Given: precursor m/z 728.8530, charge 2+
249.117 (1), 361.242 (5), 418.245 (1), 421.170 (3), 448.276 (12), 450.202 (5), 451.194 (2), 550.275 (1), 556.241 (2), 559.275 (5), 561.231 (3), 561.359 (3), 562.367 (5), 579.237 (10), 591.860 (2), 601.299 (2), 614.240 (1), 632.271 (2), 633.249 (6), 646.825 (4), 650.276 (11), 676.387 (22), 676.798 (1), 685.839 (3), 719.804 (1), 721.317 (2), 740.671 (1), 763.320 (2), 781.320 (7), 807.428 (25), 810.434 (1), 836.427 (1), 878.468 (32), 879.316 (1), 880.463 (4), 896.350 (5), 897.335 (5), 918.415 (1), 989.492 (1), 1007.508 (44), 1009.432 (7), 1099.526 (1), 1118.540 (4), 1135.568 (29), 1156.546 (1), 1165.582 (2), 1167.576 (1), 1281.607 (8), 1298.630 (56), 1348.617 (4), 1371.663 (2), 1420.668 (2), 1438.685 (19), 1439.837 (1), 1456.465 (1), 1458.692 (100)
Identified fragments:
361.242  y_2
421.170  YQE internal
448.276  y_3
450.202  b_4
559.275  y_9-H2O²⁺
561.231  b_5-H2O
561.359  y_4
579.237  b_5
632.271  b_6-H2O
633.249  b_6-NH3
650.276  b_6
676.387  y_5
781.320  b_7
807.428  y_6
878.468  y_7
879.316  b_8-NH3
896.350  b_8
989.492  y_8-H2O
1007.508  y_8
1009.432  b_9
1118.540  y_9-NH3
1135.568  y_9
1281.607  y_10-NH3
1298.630  y_10
Putative IDs:
* SAYQEAMDISK[hydroxyisobutyryl]K | probable, 90%
PTMs: hydroxyisobutyrylation on K11; Formula: C62H101N15O23S; Calculated monoisotopic mass: 1455.6915 Da; Error: -0.1 ppm; Bond coverage: 9 of 11; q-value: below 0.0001; Source protein: 14-3-3 protein sigma (Sfn, O70456); Residues: 149-160; Organism: Mus musculus; Order not shown by the fragments: S1-A2, K11-K12

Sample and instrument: The specimen is from Mus musculus. Conditions of this sample: material: kidney. Enzyme used for proteolysis: trypsin. Data were collected on timsTOF Pro. The software merged each recognised isotope cluster into one peak at charge 1.